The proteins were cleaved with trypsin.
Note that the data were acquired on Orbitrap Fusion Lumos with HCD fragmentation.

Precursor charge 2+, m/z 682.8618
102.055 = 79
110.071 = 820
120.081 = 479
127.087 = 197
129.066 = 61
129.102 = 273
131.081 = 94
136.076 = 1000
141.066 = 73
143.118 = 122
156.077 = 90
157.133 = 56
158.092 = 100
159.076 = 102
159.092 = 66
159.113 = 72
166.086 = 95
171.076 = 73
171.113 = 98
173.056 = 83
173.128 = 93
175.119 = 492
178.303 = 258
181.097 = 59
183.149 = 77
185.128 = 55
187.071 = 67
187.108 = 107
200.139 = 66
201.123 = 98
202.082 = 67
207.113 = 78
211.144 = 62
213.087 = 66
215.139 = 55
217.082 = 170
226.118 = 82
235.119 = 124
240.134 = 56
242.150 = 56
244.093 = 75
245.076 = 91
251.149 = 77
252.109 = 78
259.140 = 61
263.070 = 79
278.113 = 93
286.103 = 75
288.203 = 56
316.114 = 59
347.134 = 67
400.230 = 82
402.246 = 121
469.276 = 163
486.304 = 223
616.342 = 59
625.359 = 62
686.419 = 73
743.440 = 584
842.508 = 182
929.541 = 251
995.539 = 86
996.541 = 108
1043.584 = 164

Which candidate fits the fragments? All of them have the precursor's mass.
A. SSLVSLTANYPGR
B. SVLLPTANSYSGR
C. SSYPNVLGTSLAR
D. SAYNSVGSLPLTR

Candidate D.

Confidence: high, 99%
Fragment matches: y_1 at 175.12 | y_4 at 486.30 | y_6 at 686.42 | y_7 at 743.44 | y_8 at 842.51 | y_9 at 929.54 | y_10 at 1043.58 | b_2 at 159.08 | y_1-NH3 at 158.09 | y_2-NH3 at 259.14 | y_4-NH3 at 469.28 | b_2-H2O at 141.07 | a_2 at 131.08 | imm. Y at 136.08